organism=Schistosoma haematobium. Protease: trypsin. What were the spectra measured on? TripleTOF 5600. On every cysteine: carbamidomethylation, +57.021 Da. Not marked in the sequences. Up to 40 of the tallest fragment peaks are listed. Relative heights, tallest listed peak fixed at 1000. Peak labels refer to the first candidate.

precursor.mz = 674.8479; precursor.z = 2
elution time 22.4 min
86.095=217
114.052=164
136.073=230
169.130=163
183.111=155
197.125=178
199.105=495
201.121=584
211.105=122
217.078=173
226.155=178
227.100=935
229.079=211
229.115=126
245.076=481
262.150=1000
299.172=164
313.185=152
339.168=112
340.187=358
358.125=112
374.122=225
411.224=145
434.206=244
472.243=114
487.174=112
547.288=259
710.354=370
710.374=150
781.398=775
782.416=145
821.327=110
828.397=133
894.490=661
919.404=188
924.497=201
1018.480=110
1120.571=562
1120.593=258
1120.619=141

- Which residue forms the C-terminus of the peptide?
  It is arginine (R).

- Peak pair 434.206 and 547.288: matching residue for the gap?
  Difference 113.082, in line with leucine or isoleucine (L/I) (residue mass 113.084).

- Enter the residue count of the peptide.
  Residue count: 12.

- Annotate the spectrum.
  262.150: y2
227.100: int PE
781.398: y7
894.490: y8
201.121: a2
1120.571: y10
199.105: int PE-CO
710.354: y6
340.187: int PEI
547.288: y5
434.206: y4
86.095: immonium L/I
411.224: int PEIA
229.115: b2
211.105: b2-H2O

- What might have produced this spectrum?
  {"EVPEIAYLGDSR": "99%"}

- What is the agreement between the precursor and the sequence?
  The deviation from the calculated m/z of 674.8408 is +10.5 ppm.

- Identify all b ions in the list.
  b2.

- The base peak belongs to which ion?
  m/z 262.150: y2, the last 2 residues (SR), charge 1+.